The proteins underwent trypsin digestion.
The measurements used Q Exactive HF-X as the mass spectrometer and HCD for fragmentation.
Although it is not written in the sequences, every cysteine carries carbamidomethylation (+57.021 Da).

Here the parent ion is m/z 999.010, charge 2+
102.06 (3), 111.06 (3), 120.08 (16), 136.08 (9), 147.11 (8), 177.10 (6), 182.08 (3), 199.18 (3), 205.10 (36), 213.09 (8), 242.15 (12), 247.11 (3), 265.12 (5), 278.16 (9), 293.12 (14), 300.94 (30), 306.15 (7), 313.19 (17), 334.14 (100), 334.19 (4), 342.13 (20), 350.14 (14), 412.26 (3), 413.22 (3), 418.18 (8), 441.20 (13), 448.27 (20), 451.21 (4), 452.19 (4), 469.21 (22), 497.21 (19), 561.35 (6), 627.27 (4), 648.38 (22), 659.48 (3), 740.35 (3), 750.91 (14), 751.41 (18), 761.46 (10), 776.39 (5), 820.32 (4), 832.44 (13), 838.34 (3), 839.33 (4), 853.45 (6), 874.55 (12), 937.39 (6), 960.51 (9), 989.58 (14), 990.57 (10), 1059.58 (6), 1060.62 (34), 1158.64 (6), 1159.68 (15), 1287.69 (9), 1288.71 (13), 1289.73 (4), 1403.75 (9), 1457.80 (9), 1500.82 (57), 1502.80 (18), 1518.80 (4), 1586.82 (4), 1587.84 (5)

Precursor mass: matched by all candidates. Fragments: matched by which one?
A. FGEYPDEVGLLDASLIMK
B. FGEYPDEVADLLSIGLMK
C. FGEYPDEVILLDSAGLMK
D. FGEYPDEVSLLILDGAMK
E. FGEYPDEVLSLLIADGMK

FGEYPDEVADLLSIGLMK, labeled B. Matching b and y ions: 13 for A, 18 for B, 14 for C, 13 for D and 13 for E.

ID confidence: 90%
What each peak is:
102.06: Imm-E
120.08: Imm-F
136.08: Imm-Y
147.11: y1
177.10: a2
205.10: b2
213.09: PD internal
265.12: EY-CO internal
278.16: y2
293.12: EY internal
306.15: a3
334.14: b3
342.13: PDE internal
350.14: GEY internal
441.20: PDEV internal
448.27: y4
469.21: a4
497.21: b4
561.35: y5
648.38: y6
750.91: y14++
751.41: y14++ iso1
761.46: y7
820.32: b7-H2O
832.44: y15++
838.34: b7
874.55: y8
937.39: b8
989.58: y9
1060.62: y10
1159.68: y11
1403.75: y13
1500.82: y14
Probably co-isolated: IQAVEGIEVVAINDLTDAK (2+, m/z 999.56): b2 242.15, b3 313.19, b4 412.26, y7 776.39, y9 960.51, y10 1059.58, y12 1287.69, y14 1457.80